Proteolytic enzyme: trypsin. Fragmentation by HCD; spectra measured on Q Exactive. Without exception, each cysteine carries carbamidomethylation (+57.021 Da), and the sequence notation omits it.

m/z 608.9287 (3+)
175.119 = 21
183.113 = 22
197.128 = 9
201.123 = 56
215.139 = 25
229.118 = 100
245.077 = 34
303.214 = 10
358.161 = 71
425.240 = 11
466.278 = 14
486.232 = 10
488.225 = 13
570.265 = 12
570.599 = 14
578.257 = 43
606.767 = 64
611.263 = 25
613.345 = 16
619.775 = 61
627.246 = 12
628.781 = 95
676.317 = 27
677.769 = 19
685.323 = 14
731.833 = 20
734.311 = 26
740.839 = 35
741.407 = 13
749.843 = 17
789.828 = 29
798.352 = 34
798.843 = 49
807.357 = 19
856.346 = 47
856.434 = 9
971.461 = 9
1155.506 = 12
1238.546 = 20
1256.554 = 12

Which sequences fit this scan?
LDEITS[Phospho]DDDQFYKR - firm, 99%

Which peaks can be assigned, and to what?
| m/z | ion |
|---|---|
| 175.119 | y(1) |
| 197.128 | IT-H2O internal |
| 201.123 | a(2) |
| 215.139 | IT internal |
| 229.118 | b(2) |
| 245.077 | DE internal |
| 303.214 | y(2) |
| 358.161 | b(3) |
| 466.278 | y(3) |
| 486.232 | y(7)^2 |
| 578.257 | y(9)-H3PO4^2 |
| 613.345 | y(4) |
| 627.246 | y(9)^2 |
| 628.781 | y(10)-H3PO4^2 |
| 677.769 | y(10)^2 |
| 685.323 | y(11)-H3PO4^2 |
| 734.311 | y(11)^2 |
| 741.407 | y(5) |
| 749.843 | y(12)-H3PO4^2 |
| 789.828 | y(12)-H2O^2 |
| 807.357 | y(13)-H3PO4^2 |
| 856.346 | y(13)^2 |
| 856.434 | y(6) |
| 971.461 | y(7) |
| 1155.506 | y(9)-H3PO4 |
| 1256.554 | y(10)-H3PO4 |

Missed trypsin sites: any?
1, namely after K13.

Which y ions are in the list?
y1, y2, y3, y4, y5, y6, y7, y9, y10, y11 and y13.

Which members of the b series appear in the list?
b2 and b3.

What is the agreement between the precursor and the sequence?
Theoretical m/z = 608.9278, thus error = +1.5 ppm.